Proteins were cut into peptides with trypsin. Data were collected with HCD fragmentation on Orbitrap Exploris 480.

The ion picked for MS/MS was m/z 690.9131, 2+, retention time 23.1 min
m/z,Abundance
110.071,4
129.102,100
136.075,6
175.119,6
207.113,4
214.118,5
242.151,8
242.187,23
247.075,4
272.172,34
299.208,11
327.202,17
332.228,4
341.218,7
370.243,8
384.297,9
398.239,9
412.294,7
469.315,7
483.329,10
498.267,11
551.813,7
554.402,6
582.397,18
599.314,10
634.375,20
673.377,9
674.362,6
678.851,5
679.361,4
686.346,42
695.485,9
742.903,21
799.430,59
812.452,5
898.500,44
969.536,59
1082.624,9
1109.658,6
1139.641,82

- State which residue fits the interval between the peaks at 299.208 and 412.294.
  The match is leucine or isoleucine (L/I): gap 113.086, residue mass 113.084.

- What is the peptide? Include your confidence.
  {"LKGLAVISTPEPR": "high"}

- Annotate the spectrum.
  y1 175.119 | y2 272.172 | y4 498.267 | y5 599.314 | y6 686.346 | y7 799.430 | y8 898.500 | y9 969.536 | y10 1082.624 | y11 1139.641 | y12^2 634.375 | b2 242.187 | b3 299.208 | b4 412.294 | b5 483.329 | b6 582.397 | b7 695.485 | b11 1109.658 | a4 384.297 | a6 554.402 | internal-GLA 242.151 | internal-GLAV 341.218 | internal-KGLA 370.243

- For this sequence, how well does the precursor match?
  The m/z calculates to 690.9141, so the error is -1.4 ppm.